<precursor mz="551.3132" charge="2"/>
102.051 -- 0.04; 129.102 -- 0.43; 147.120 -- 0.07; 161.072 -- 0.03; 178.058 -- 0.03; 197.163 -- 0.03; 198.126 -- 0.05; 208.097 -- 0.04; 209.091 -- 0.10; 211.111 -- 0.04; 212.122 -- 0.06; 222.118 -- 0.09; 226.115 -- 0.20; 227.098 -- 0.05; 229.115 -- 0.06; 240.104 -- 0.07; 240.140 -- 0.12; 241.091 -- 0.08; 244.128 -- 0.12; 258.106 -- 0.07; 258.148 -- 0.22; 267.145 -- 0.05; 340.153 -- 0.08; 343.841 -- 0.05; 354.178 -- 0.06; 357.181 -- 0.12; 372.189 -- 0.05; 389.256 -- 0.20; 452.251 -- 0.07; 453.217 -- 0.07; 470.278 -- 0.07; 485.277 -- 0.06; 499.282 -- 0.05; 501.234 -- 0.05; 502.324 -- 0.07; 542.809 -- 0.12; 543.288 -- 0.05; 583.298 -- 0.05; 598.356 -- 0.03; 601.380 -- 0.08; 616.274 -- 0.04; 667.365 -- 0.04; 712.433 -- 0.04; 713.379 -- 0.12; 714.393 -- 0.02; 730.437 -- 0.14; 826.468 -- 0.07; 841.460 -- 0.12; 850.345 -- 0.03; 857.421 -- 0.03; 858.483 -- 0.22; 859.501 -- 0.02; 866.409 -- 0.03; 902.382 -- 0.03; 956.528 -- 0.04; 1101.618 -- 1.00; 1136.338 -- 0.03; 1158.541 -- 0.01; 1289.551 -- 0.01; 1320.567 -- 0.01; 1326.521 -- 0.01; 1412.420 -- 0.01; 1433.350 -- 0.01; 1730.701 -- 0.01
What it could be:
  DKQEVIIEK (high)
Modified residues: none
Share of listed intensity explained: 57%
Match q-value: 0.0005
Ions assigned: y_1-H2O at 129.10, b_2-H2O at 226.12, b_2-NH3 at 227.10, b_2 at 244.13, y_2-H2O at 258.15, b_3-H2O at 354.18, b_3 at 372.19, y_8-NH3++ at 485.28, b_4 at 501.23, y_4 at 502.32, y_5 at 601.38, y_6-H2O at 712.43, b_6 at 713.38, y_6 at 730.44, b_7 at 826.47, y_7-NH3 at 841.46, y_7 at 858.48, p at 1101.62

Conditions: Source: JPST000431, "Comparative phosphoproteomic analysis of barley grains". Experimental condition: organism: Hordeum vulgare; material: seed embryo; extract: phosphopeptide enrichment (HAMMOC). The protein sample was treated with trypsin for digestion. Source instrument: TripleTOF 5600.